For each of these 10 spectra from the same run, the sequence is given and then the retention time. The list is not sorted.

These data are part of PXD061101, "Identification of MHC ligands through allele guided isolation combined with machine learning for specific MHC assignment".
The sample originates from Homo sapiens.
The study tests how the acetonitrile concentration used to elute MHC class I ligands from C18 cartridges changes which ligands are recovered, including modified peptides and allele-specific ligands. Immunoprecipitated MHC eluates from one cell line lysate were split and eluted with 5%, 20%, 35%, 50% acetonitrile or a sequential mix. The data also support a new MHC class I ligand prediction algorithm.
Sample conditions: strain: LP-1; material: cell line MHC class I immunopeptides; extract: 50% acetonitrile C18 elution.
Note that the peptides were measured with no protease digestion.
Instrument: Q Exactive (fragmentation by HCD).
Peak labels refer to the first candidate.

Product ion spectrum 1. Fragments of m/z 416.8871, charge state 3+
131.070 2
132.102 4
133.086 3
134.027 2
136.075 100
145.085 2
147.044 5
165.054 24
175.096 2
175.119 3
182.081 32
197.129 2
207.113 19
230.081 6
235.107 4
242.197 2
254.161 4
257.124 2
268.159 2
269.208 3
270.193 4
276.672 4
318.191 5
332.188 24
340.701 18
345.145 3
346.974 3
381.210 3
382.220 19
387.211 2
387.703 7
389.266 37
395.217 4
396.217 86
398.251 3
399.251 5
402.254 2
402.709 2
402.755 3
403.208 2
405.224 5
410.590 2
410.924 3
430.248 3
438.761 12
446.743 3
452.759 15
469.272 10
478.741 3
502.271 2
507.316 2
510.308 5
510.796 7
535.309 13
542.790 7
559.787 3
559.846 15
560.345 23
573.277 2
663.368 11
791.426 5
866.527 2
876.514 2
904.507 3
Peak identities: imm. Y = 136.075, y1 = 182.081, a2 = 242.197, int(QQ) = 257.124, b4++ = 268.159, b2 = 270.193, b5++ = 332.188, y2 = 345.145, b6-H2O++ = 387.211, b6-NH3++ = 387.703, b6++ = 396.217, b3 = 398.251, b7++ = 452.759, a4 = 507.316, b4 = 535.309, b5 = 663.368, b6 = 791.426, a7 = 876.514, b7 = 904.507
Leading candidate: RLQHQQLYY
Assignment confidence: 0.99
Retention time: 23.9 min

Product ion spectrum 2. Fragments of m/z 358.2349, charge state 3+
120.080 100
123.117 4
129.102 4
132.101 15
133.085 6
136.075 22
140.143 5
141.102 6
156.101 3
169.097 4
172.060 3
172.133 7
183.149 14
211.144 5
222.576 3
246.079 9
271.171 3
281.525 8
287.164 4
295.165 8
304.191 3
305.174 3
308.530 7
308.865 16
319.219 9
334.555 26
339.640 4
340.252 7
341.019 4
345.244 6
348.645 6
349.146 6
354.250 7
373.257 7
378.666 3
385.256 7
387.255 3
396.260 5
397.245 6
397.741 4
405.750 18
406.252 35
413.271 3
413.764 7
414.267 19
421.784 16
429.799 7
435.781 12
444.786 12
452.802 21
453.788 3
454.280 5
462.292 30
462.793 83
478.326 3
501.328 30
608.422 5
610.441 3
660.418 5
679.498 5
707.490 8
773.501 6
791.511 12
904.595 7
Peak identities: y1 = 132.101, imm. Y = 136.075, a2 = 141.102, b2 = 169.097, y2 = 295.165, y8+++ = 334.555, y6++ = 396.260, y7++ = 452.802, b8-H2O++ = 462.292, y8++ = 501.328, int(PLLRK) = 608.422, int(PLLRKV) = 707.490, y6 = 791.511, y7 = 904.595
Leading candidate: APLLRKVYL
Assignment confidence: 0.99
Retention time: 48.3 min

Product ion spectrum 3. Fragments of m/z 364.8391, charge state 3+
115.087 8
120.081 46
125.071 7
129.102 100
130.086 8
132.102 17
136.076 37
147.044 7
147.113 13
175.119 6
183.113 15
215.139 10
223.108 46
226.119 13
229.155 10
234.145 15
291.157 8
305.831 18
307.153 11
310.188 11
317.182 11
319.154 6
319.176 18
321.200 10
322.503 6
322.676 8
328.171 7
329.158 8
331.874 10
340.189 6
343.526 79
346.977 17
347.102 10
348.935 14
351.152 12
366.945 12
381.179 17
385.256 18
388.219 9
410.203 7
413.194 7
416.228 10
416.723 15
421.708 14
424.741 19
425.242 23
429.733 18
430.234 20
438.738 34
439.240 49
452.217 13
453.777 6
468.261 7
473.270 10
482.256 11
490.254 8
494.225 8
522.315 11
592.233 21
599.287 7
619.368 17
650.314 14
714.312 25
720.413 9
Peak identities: imm. F = 120.081, y1-H2O = 129.102, y1-NH3 = 130.086, imm. Y = 136.076, y1 = 147.113, a2 = 223.108, y2 = 234.145, y3-CH4SO = 317.182, y3 = 381.179, y4-CH4SO = 388.219, y7-NH3++ = 413.194, y7++ = 421.708, y4 = 452.217, b4 = 494.225, y5 = 599.287, y6-CH4SO = 650.314, y6 = 714.312
Leading candidate: SYKDFAM(ox)SK
Assignment confidence: 0.99
Retention time: 13.5 min

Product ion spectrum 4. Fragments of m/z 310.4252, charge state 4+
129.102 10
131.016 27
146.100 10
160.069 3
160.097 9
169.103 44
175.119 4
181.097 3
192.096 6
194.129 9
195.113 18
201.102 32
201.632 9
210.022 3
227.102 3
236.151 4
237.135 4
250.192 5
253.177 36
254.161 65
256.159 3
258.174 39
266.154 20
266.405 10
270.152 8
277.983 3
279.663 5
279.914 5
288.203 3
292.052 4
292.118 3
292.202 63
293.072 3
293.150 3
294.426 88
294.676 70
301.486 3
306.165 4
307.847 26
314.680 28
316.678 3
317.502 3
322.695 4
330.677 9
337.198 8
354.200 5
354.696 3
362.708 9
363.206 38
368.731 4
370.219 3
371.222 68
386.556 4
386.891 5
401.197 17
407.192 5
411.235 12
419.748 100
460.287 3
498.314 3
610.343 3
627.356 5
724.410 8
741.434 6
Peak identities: b3-H2O++ = 192.096, b3++ = 201.102, b2-H2O = 236.151, b2-NH3 = 237.135, b2 = 254.161, y4++ = 258.174, y2 = 288.203, parent-CH4SO++++ = 294.426, parent-CH4SO++++ iso1 = 294.676, parent-NH3++++ = 306.165, y5++ = 322.695, b3-CH4SO = 337.198, y6-NH3++ = 362.708, y6++ = 371.222, b3 = 401.197, y7-NH3++ = 411.235, y7++ = 419.748, y4-NH3 = 498.314, int(PEARR) = 610.343, y5-NH3 = 627.356, y6-NH3 = 724.410, y6 = 741.434
Leading candidate: RPM(ox)PPEARRL
Assignment confidence: 0.99
Retention time: 12.6 min

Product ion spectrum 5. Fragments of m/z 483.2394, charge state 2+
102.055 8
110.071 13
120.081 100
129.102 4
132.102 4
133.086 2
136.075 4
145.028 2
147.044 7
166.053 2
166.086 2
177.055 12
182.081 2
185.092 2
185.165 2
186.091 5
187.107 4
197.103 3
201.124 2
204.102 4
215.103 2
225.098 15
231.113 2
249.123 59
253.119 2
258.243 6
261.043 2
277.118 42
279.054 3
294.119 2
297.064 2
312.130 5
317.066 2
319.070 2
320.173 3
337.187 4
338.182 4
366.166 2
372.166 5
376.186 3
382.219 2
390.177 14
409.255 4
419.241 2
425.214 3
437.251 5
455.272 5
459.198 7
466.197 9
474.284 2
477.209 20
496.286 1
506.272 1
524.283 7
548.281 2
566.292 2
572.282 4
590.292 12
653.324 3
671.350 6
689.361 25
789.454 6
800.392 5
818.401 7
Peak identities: imm. E = 102.055, imm. H = 110.071, imm. F = 120.081, y1 = 166.086, int(SH-CO) = 197.103, int(IS) = 201.124, int(SH) = 225.098, a2 = 249.123, y2 = 253.119, b2 = 277.118, int(SHS-H2O) = 294.119, int(SHS) = 312.130, int(ISH-H2O) = 320.173, int(ISH) = 338.182, y3-H2O = 372.166, b3 = 376.186, y3 = 390.177, int(ISHS) = 425.214, int(VISH) = 437.251, y4-H2O = 459.198, y4 = 477.209, y5-H2O = 572.282, y5 = 590.292, y6-H2O = 671.350, y6 = 689.361, b7 = 800.392, y7 = 818.401
Leading candidate: FEVISHSF
Assignment confidence: 0.99
Retention time: 54.1 min

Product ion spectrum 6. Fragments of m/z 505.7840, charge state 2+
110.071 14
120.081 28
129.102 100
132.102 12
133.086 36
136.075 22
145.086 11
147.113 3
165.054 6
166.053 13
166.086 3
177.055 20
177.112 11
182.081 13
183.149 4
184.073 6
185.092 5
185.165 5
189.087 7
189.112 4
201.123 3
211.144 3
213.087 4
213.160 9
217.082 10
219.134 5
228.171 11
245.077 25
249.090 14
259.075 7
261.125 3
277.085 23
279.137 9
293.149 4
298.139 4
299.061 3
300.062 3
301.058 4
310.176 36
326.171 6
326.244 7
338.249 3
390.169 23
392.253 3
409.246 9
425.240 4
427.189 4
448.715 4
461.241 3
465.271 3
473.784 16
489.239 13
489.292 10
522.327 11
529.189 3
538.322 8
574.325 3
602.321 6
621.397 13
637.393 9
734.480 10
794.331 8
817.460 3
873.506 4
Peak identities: imm. Y = 136.075, y1 = 182.081, b2-CH4SO = 213.087, a2 = 249.090, b2-H2O = 259.075, b2 = 277.085, y2-NH3 = 293.149, y2 = 310.176, b3-CH4SO = 326.171, int(LVL) = 326.244, b3 = 390.169, y3 = 409.246, b4-CH4SO = 425.240, a4 = 461.241, parent-CH4SO++ = 473.784, b4 = 489.239, y4 = 522.327, b5-CH4SO = 538.322, a5 = 574.325, b5 = 602.321, y5 = 621.397, b6-CH4SO = 637.393, y6 = 734.480
Leading candidate: M(ox)ELVLVKY
Assignment confidence: 0.99
Retention time: 56.0 min

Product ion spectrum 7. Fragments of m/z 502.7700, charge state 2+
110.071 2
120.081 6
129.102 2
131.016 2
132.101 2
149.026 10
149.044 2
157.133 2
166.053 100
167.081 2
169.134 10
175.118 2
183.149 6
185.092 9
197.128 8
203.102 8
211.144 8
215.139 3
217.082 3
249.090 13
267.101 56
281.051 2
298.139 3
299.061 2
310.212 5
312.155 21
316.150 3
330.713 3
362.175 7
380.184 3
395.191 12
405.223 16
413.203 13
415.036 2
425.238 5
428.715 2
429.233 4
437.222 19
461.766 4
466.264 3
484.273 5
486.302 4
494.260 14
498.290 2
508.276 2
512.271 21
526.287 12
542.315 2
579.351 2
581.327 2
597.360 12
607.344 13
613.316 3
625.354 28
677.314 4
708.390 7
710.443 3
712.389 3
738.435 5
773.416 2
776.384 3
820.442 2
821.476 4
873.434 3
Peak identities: y1 = 166.053, int(PV-CO) = 169.134, a2 = 183.149, int(PV) = 197.128, y2-CH4SO = 203.102, b2 = 211.144, int(LT) = 215.139, int(DT) = 217.082, y2-H2O = 249.090, y2 = 267.101, int(VDT-H2O) = 298.139, b3 = 310.212, int(PVD) = 312.155, int(VDT) = 316.150, y3-H2O = 362.175, y3 = 380.184, int(PVDT) = 413.203, b4 = 425.238, int(DTVL) = 429.233, parent-NH3++ = 494.260, a5 = 498.290, b5-H2O = 508.276, int(PVDTV) = 512.271, b5 = 526.287, a6 = 597.360, b6-H2O = 607.344, b6 = 625.354, y6-H2O = 677.314, a7 = 710.443, b7 = 738.435, y7-H2O = 776.384, b8-H2O = 821.476, y8-H2O = 873.434
Leading candidate: IPVDTVLTM(ox)
Assignment confidence: 0.99
Retention time: 58.4 min

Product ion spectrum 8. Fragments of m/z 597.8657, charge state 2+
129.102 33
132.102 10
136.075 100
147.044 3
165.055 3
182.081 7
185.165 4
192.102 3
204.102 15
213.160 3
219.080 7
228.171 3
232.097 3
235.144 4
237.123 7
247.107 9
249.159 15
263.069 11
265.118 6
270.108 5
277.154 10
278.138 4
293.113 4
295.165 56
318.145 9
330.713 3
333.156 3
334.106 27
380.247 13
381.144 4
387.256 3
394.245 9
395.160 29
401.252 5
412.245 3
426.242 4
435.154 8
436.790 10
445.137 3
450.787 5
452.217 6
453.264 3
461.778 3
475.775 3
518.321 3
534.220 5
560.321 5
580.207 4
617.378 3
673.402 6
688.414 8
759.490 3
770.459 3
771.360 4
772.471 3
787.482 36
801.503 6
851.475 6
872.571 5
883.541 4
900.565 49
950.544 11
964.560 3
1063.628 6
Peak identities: y1 = 132.102, imm. Y = 136.075, int(VI-CO) = 185.165, int(VI) = 213.160, b2 = 228.171, y2-H2O = 277.154, y2 = 295.165, int(NFA) = 333.156, b7++ = 394.245, b8++ = 450.787, y8-NH3++ = 475.775, b5 = 617.378, b6 = 688.414, a7 = 759.490, b7-NH3 = 770.459, b7 = 787.482, a8 = 872.571, b8-NH3 = 883.541, b8 = 900.565, b9 = 1063.628
Leading candidate: KVKNFAVIYL
Assignment confidence: 0.99
Retention time: 61.7 min

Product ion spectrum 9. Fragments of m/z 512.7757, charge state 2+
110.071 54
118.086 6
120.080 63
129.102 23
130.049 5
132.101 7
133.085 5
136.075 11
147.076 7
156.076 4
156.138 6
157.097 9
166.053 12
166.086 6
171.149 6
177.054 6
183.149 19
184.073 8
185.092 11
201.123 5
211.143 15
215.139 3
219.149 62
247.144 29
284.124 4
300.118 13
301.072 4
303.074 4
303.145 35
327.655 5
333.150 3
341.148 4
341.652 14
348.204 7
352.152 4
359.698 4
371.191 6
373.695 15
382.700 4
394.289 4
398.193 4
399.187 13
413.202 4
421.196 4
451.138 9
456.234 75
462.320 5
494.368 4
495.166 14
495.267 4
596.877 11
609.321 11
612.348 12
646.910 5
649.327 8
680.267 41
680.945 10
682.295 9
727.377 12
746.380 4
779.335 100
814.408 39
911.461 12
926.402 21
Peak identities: imm. H = 110.071, imm. F = 120.080, y1 = 166.086, a2 = 183.149, b2 = 211.143, int(PSD) = 300.118, y2 = 303.145, int(PLH) = 348.204, int(PSDV) = 399.187, b4 = 413.202, y8++ = 456.234, y4-H2O = 495.267, b6 = 609.321, y5 = 612.348, y6 = 727.377, y7 = 814.408, y8 = 911.461
Leading candidate: LPSDVPLHF
Assignment confidence: 0.99
Retention time: 69.8 min

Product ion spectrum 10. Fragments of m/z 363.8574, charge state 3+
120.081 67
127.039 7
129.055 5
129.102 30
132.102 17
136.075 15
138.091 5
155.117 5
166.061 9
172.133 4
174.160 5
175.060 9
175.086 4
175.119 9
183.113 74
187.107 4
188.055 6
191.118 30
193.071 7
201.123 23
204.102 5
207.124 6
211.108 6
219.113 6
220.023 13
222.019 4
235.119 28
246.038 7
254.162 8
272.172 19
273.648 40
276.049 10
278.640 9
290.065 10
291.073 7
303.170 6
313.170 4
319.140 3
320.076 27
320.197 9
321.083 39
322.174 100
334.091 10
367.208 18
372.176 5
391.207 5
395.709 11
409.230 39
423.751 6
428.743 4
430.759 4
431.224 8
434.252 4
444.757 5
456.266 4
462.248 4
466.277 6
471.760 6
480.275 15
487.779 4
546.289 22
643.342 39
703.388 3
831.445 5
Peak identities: imm. F = 120.081, y1 = 175.119, int(AF-CO) = 191.118, a2 = 201.123, int(PH-CO) = 207.124, b2-H2O = 211.108, int(AF) = 219.113, int(PH) = 235.119, y2-H2O = 254.162, y2 = 272.172, y4++ = 273.648, y5++ = 322.174, int(PHH) = 372.176, y6++ = 395.709, y3 = 409.230, y7++ = 431.224, y4 = 546.289, y5 = 643.342
Leading candidate: EVAFPHHPR
Assignment confidence: 0.99
Retention time: 13.7 min